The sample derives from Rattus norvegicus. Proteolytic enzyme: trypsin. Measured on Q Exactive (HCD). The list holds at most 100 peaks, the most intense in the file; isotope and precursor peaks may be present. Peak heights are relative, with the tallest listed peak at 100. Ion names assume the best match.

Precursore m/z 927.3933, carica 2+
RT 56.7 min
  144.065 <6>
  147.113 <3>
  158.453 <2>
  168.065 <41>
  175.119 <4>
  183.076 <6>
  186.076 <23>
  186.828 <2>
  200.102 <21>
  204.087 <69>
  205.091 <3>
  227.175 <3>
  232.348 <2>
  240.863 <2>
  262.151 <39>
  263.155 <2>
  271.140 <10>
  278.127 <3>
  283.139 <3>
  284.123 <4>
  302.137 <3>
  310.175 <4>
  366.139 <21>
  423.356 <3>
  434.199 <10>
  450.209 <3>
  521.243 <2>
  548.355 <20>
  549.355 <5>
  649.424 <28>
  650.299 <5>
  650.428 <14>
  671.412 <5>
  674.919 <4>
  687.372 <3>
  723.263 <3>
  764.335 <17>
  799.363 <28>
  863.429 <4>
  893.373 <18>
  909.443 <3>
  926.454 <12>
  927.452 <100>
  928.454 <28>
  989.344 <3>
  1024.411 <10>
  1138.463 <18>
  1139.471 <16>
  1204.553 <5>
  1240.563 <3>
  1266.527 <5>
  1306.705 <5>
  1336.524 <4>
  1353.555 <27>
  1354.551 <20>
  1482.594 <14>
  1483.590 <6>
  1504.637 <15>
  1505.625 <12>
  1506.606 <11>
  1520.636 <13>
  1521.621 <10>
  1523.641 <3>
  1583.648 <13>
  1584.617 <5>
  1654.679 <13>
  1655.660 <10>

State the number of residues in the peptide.
17 residues long.

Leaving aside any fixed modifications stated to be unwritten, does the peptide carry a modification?
No, there is none to report.

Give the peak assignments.
175.119 y1; 262.151 y2; 434.199 y4; 650.299 y6; 764.335 y7; 893.373 y8; 1024.411 y9; 1138.463 y10; 1266.527 y11; 1353.555 y12; 1482.594 y13; 1583.648 y14; 1654.679 y15; 200.102 b2; 271.140 b3; 1336.524 y12-NH3; 183.076 b2-NH3; 263.155 y2 isotope; 1139.471 y10 isotope; 1354.551 y12 isotope; 1483.590 y13 isotope

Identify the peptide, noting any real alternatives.
AQATESQNMENCLGDSR
ID confidence: almost certain
Other candidates: none found

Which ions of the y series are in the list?
y1, y2, y4, y6, y7, y8, y9, y10, y11, y12, y13, y14 and y15.

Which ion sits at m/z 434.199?
What appears at m/z 434.199 is y4, namely the last 4 residues (GDSR), charge 1+.